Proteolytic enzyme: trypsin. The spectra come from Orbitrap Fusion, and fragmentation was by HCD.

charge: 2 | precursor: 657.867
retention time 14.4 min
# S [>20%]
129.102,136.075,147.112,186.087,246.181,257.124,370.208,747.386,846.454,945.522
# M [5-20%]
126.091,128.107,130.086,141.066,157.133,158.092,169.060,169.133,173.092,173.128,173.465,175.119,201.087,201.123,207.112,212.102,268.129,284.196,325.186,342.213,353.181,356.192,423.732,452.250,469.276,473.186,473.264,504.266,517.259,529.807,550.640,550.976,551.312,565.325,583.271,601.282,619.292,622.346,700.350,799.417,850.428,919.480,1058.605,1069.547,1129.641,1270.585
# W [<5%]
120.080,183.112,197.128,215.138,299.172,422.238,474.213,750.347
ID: ANAIVVKDEEVK (99%)
Chemical formula: C57H99N15O20
Explained intensity: 71%
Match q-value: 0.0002
Fragment assignments: b(3) (257.124), y(8) (945.522), b(2) (186.087), y(7) (846.454), y(1)-H2O (129.102), y(2) (246.181), y(1) (147.112), y(6) (747.386), b(4) (370.208), y(1)-NH3 (130.086), y(9) (1058.605), y(5) (619.292), y(5)-H2O (601.282), b(2)-NH3 (169.060), a(4) (342.213), y(10) (1129.641), y(4) (504.266), b(10) (1069.547), b(5) (469.276), y(9)(2+) (529.807), y(10)(2+) (565.325), y(8)(2+) (473.264), b(6)-NH3 (551.312), b(4)-NH3 (353.181), a(2) (158.092), int. AIV (284.196), b(5)-NH3 (452.250), y(11)(2+) (622.346), int. DEEV (473.186), y(7)(2+) (423.732), int. NAI (299.172)